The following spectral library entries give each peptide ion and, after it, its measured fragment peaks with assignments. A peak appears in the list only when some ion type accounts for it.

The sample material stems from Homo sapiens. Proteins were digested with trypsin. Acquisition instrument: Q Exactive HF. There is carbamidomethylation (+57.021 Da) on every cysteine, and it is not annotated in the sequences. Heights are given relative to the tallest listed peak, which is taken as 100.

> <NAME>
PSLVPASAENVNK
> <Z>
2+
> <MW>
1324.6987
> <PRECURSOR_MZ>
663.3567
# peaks
129.1022 / 19.3 y1-H2O
130.0866 / 5.4 y1-NH3
147.1126 / 11.4 y1
167.0813 / 12.3 b2-H2O
185.0922 / 22.8 b2
280.1654 / 37.4 b3-H2O
298.1759 / 68.8 b3
369.2492 / 31.5 a4
397.2442 / 16.5 b4
474.2658 / 4.5 y4
494.2959 / 5.1 b5
570.2549 / 7.2 internal-PASAEN
761.3732 / 5.0 y7
832.4171 / 2.5 y8
911.4517 / 2.4 y9-H2O
912.4443 / 6.5 y9-NH3
929.4673 / 100.0 y9
1028.5321 / 7.1 y10
Confidence in the match: 99%